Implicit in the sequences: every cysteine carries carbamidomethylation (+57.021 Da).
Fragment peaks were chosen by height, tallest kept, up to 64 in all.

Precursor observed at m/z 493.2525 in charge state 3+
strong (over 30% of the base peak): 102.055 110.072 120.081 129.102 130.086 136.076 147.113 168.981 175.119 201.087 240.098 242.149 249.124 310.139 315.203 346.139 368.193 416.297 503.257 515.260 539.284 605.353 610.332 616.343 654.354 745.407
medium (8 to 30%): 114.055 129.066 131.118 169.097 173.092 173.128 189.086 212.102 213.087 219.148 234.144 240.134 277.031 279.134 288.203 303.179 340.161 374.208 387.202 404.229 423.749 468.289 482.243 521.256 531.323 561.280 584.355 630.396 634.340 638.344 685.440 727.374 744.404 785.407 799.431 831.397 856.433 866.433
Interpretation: FPAAQPPDPNQPAK, good
Chemical formula: C67H100N18O20; Explained intensity: 31%; Cleavages seen: 6 of 13; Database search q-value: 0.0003; Protein match: Dematin (Dmtn, Q9WV69); Neutral mass: 1476.736 Da
Annotation: immonium F = 120.081 | y1-H2O = 129.102 | y1-NH3 = 130.086 | y1 = 147.113 | internal PAA = 240.134 | internal PPD = 310.139 | y3 = 315.203 | internal PNQ = 340.161 | internal PAAQ = 368.193 | b4 = 387.202 | y9^2 = 482.243 | b5 = 515.260 | y6 = 654.354 | y8 = 866.433

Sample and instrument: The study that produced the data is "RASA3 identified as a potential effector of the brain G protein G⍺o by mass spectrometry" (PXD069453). Taxon: Mus musculus. The sample: material: whole brain lysate immunoprecipitate; treatment: control IgG IP; extract: gel plug in-gel tryptic digest. The sample was digested using trypsin. MS instrument: Q Exactive Plus.